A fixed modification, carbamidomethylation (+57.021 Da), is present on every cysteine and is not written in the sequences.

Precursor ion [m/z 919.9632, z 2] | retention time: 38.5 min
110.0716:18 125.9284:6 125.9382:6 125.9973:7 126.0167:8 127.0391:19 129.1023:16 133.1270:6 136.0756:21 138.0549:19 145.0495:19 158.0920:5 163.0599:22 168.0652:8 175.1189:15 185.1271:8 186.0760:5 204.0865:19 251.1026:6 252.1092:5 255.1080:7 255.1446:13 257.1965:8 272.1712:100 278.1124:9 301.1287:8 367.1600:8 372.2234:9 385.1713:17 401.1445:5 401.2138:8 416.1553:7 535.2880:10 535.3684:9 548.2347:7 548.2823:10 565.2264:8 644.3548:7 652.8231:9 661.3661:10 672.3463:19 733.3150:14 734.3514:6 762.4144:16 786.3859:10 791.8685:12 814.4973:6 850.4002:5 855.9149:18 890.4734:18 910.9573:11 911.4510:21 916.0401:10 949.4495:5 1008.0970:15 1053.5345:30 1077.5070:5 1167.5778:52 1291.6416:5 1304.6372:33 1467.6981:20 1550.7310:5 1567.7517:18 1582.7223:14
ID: KKDYHNYQTLFEPR (99%)
PTMs: none | Molecular formula: C84H123N23O24 | Calculated mass: 1837.9111 Da | Precursor error: +0.4 ppm | Intensity explained: 68% | Bond coverage: 13 of 13 | Measured neutral mass: 1837.912 Da
Assignments:
110.0716 18 imm. H
125.9284 6 unassigned
125.9382 6 unassigned
125.9973 7 unassigned
126.0167 8 unassigned
127.0391 19 unassigned
129.1023 16 unassigned
133.1270 6 unassigned
136.0756 21 imm. Y
138.0549 19 unassigned
145.0495 19 unassigned
158.0920 5 y1-17
163.0599 22 unassigned
168.0652 8 unassigned
175.1189 15 y1
185.1271 8 unassigned
186.0760 5 unassigned
204.0865 19 unassigned
251.1026 6 unassigned
252.1092 5 int(HN)
255.1080 7 unassigned
255.1446 13 y2-17
257.1965 8 b2
272.1712 100 y2
278.1124 9 int(NY)
301.1287 8 int(YH)
367.1600 8 unassigned
372.2234 9 b3
385.1713 17 unassigned
401.1445 5 unassigned
401.2138 8 y3
416.1553 7 int(DYH)
535.2880 10 b4
535.3684 9 unassigned
548.2347 7 unassigned
548.2823 10 y4
565.2264 8 unassigned
644.3548 7 a5
652.8231 9 y10(2+)
661.3661 10 y5
672.3463 19 b5
733.3150 14 unassigned
734.3514 6 y11(2+)
762.4144 16 y6
786.3859 10 b6
791.8685 12 y12(2+)
814.4973 6 unassigned
850.4002 5 unassigned
855.9149 18 y13(2+)
890.4734 18 y7
910.9573 11 precursor-18(2+)
911.4510 21 precursor-17(2+)
916.0401 10 unassigned
949.4495 5 b7
1008.0970 15 unassigned
1053.5345 30 y8
1077.5070 5 b8
1167.5778 52 y9
1291.6416 5 b10
1304.6372 33 y10
1467.6981 20 y11
1550.7310 5 b12-17
1567.7517 18 b12
1582.7223 14 y12

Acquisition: This one is from Homo sapiens. The sample: strain: DG75; material: Burkitt lymphoma cells; extract: phosphotyrosine enrichment; method: Q Exactive LC-MS/MS. The digest was prepared with trypsin. Peptide fragmentation: HCD.